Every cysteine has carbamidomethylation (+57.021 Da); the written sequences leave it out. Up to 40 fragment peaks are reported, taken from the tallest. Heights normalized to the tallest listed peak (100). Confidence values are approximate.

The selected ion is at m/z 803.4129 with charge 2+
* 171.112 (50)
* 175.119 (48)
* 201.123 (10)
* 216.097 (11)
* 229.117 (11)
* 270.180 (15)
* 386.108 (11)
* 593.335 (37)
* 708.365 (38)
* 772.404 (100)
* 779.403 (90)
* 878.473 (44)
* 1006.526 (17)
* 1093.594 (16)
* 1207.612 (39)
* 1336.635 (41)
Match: VAVENSQVADTFAVR
Posterior probability: 0.99
Alternative assignments: none close
PTMs: none | Molecular formula: C69H112N20O24 | Theoretical neutral mass: 1604.8158 Da | Mass error: -2.9 ppm | Intensity explained: 78% | Bond coverage: 9 of 14 | Neutral mass: 1604.811 Da | Order not shown by the fragments: V1-A2, N5-S6, T11-V14
Explained peaks:
* 171.112 (50) = b2
* 175.119 (48) = y1
* 201.123 (10) = int(VE-CO)
* 216.097 (11) = int(SQ)
* 229.117 (11) = int(VE)
* 270.180 (15) = b3
* 386.108 (11) = unknown
* 593.335 (37) = y5
* 708.365 (38) = y6
* 772.404 (100) = unknown
* 779.403 (90) = y7
* 878.473 (44) = y8
* 1006.526 (17) = y9
* 1093.594 (16) = unknown
* 1207.612 (39) = y11
* 1336.635 (41) = y12

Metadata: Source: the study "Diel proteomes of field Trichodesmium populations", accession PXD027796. Hand-picked colonies rinsed in filtered seawater, collected on 0.2 µm filters and flash frozen; SDS protein extraction, tube-gel trypsin digestion; 4 h C18 nanoLC gradient on a Q Exactive HF, MS1 m/z 380-1280, data-dependent acquisition. Digest: trypsin. Instrument of acquisition: Q Exactive HF.